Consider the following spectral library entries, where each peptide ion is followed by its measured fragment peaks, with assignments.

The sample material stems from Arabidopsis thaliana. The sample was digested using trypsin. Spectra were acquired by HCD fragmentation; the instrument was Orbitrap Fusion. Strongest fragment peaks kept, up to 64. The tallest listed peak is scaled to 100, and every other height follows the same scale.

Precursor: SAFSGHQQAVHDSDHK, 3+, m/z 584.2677
110.0710|51 (Imm-H)
120.0805|100 (Imm-F)
129.1020|21 (y1-H2O)
130.0861|15 (y1-NH3)
131.0813|76 (a2)
147.1126|18 (y1)
156.0765|10
159.0762|39 (b2)
181.6277|10
195.0869|12 (internal GH)
219.1159|29
235.1070|9 (y4-NH3²⁺)
266.1616|31 (y2-H2O)
282.1201|11 (internal SGH)
284.1721|65 (y2)
306.1445|11 (b3)
369.6626|17 (y6²⁺)
401.1940|10
410.1792|9 (internal SGHQ)
455.1523|24 (internal HDSD)
476.5549|11
486.2313|16 (y4)
525.5750|23
531.5791|28 (y14³⁺)
538.2355|10
549.2698|10
552.2668|12
555.2570|10 (y15³⁺)
565.2536|10
574.2645|11 (y10-NH3²⁺)
578.2643|18 (prec-H2O³⁺)
581.7478|9
587.2557|10 (b6)
601.2590|20 (y5)
633.2877|9 (b12²⁺)
651.3044|17 (y11²⁺)
655.2829|16
670.8106|11 (y12-H2O²⁺)
679.8151|27 (y12²⁺)
708.3436|8
709.8162|10
714.3266|29 (y13-H2O²⁺)
715.3140|10 (b7)
720.3076|18 (y6-H2O)
723.3309|54 (y13²⁺)
732.8167|9
734.3182|30 (b14²⁺)
738.3195|39 (y6)
756.3421|10
787.8608|26 (y14-H2O²⁺)
788.8480|9
796.8634|52 (y14²⁺)
811.8502|13
837.3854|12 (y7)
843.3792|8 (b8)
855.4084|12
908.4180|17 (y8)
914.4144|24 (b9)
921.4178|30
1013.4801|19 (b10)
1019.4570|9 (y9-NH3)
1036.4807|9 (y9)
1162.4911|18
1309.5449|8
Est. probability: 99%

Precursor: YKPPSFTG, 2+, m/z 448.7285
84.0806|12 (Imm-K-NH3)
86.0963|10
98.0600|2
120.0807|31 (Imm-F)
126.0550|3
129.1022|100
136.0757|31 (Imm-Y)
147.0441|3
159.0764|7 (y2-H2O)
167.0815|2 (internal PS-H2O)
167.1179|3 (internal PP-CO)
177.0869|27 (y2)
185.0921|4 (internal PS)
195.1129|5 (internal PP)
200.1396|6
201.1234|2
204.1343|2
207.1129|3 (internal SF-CO)
221.1284|3 (internal FT-CO)
228.1345|2
235.1081|2 (internal SF)
247.1443|5
249.1235|3 (internal FT)
254.1499|2
264.1346|7 (internal PPS-H2O)
275.1393|5 (b2-NH3)
282.1453|17 (internal PPS)
292.1660|9 (b2)
299.1716|4
306.1452|2 (y3-H2O)
314.1501|5 (internal PSF-H2O)
324.1557|2 (y3)
332.1608|5 (internal PSF)
337.6867|2
346.6924|3
377.1863|2
383.2072|2
393.1782|2 (y4-H2O)
399.2025|2
401.2188|9
411.2017|4
415.1983|2
429.2133|15 (internal PPSF)
433.2090|3 (internal PSFT)
438.2351|2
484.2563|2
485.2825|2
486.2682|2 (b4)
490.2294|4 (y5-H2O)
502.2661|2
508.2404|10 (y5)
512.2573|3
530.2605|4 (internal PPSFT)
556.2769|2 (b5-NH3)
557.3082|2
573.3013|2 (b5)
585.3028|14
587.2828|12 (y6-H2O)
598.3666|3
605.2924|50 (y6)
669.4039|8
703.3441|9 (b6-NH3)
720.3699|6 (b6)
733.3868|5 (y7)
Est. probability: 99%

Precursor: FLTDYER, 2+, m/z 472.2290
84.0441|1 (Imm-E-H2O)
84.0804|1
86.0962|35 (Imm-L/I)
102.0550|1 (Imm-E)
110.0711|1
112.0869|1 (Imm-R-NH3)
120.0647|2
120.0805|100 (Imm-F)
120.0889|1
129.1021|2
136.0754|5 (Imm-Y)
158.0922|2 (y1-NH3)
159.0915|1
159.1128|2
175.1025|1
175.1189|18 (y1)
181.6198|2
185.1647|9
189.0871|1 (internal TD-CO)
200.1029|2
213.1593|2
215.1389|1 (internal LT)
217.0820|2 (internal TD)
233.1647|51 (a2)
244.1284|1
251.1028|1 (internal DY-CO)
261.1596|8 (b2)
265.1172|2 (internal YE-CO)
266.1130|1
269.1243|2
279.0977|1 (internal DY)
284.6831|2
285.1848|2
287.1345|4 (y2-NH3)
293.1123|3 (internal YE)
304.1611|3 (y2)
315.1644|1
380.1447|2 (internal TDY)
389.6899|3 (y6-H2O²⁺)
414.2349|4
420.6787|3
432.1853|1
450.1986|3 (y3-NH3)
463.2277|1 (prec-H2O²⁺)
467.2243|36 (y3)
468.2217|1
485.3125|1
509.1851|1 (internal TDYE)
513.3021|4
565.2246|1 (y4-NH3)
582.2507|14 (y4)
612.3684|3
626.3856|2
639.2710|4
665.2882|3 (y5-H2O)
666.2704|2 (y5-NH3)
683.2980|80 (y5)
693.2824|8
725.4554|2
731.4286|2
778.3704|6 (y6-H2O)
796.3800|13 (y6)
Est. probability: 99%

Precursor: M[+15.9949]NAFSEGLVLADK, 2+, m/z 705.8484
120.0805|19 (Imm-F)
129.1020|12 (y1-H2O)
130.0495|7
131.0807|7
136.0753|13
147.0762|10
147.1124|20 (y1)
175.0864|14
181.0613|7
181.6293|27
198.0876|19 (b2-CH4SO)
217.0641|32
221.0925|9
226.1181|7
231.0768|6
231.1135|16
241.0932|14
241.1285|6
245.0590|24 (b2-NH3)
245.1291|7
248.1399|22
249.0871|46
251.1122|8
252.0977|13
260.1636|6
260.1960|13
262.0858|100 (b2)
262.1399|25 (y2)
269.1250|30 (b3-CH4SO)
270.1813|9 (internal GLV)
300.1546|7 (internal EGL)
306.1099|9
316.0950|16 (b3-NH3)
333.1232|99 (b3)
333.1771|40 (y3)
358.2108|8
371.1719|12
373.1532|8
387.1897|7 (internal SEGL)
399.2242|8 (internal EGLV)
417.1566|11
435.1720|16
446.2624|57 (y4)
452.1991|9
454.3038|7
545.3303|28 (y5)
617.4044|15
696.8712|18
697.3282|12
715.4362|35 (y7)
826.4651|11 (y8-H2O)
844.4799|30 (y8)
863.5029|10
919.5336|7
920.5302|17
931.5101|95 (y9)
932.5010|14
974.5256|12
1021.5665|7
1078.5798|97 (y10)
1079.5592|8
1135.6171|17
1149.6139|30 (y11)
1263.6449|9
Est. probability: 99%

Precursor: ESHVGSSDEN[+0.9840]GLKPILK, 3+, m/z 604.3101
102.0548|12 (a1)
110.0709|42 (Imm-H)
121.4877|6
129.1019|94 (y1-H2O)
130.0858|53 (y1-NH3)
147.1124|67 (y1)
148.0215|8
162.4900|7
181.6350|28
183.1489|30 (internal PI-CO)
189.0886|8 (a2)
209.1398|17 (internal HV-CO)
211.1440|30 (internal PI)
225.0979|14 (internal SH)
237.1345|12 (internal HV)
242.1868|8 (y2-H2O)
254.9625|9
260.1970|43 (y2)
308.1372|11
318.1186|20
324.2285|20 (internal PIL)
336.1307|74 (b3-H2O)
339.2385|11 (internal LKP)
343.2007|9
354.1409|100 (b3)
354.1847|11
384.7713|43 (y7²⁺)
407.2046|18
425.2104|11
435.1990|17 (b4-H2O)
436.0121|9
442.2885|16 (y8²⁺)
452.3238|23 (y4-H2O)
453.2086|31 (b4)
470.3333|86 (y4)
492.2207|11 (b5-H2O)
494.0623|10
532.2878|34 (y15³⁺)
532.6198|49 (y15³⁺ M+1)
561.6276|22
579.2543|16 (b6-H2O)
598.3152|19 (prec-H2O³⁺)
598.4293|25 (y5)
598.6420|48 (prec-NH3³⁺)
607.8342|12 (y11²⁺)
608.3380|14 (y11²⁺ M+1)
622.4294|14
651.3493|19 (y12²⁺)
679.8576|47 (y13²⁺)
680.3642|72 (y13²⁺ M+1)
729.3968|23 (y14²⁺)
729.8959|37 (y14²⁺ M+1)
768.5335|23 (y7)
781.3120|21 (b8-H2O)
799.3188|24 (b8)
883.5559|32 (y8)
884.5732|14
928.3830|13
1025.3781|11 (b10-H2O)
1082.4073|10 (b11-H2O)
1099.5164|11
1213.5074|29 (b12)
1214.4960|12
1742.1737|10
Est. probability: 99%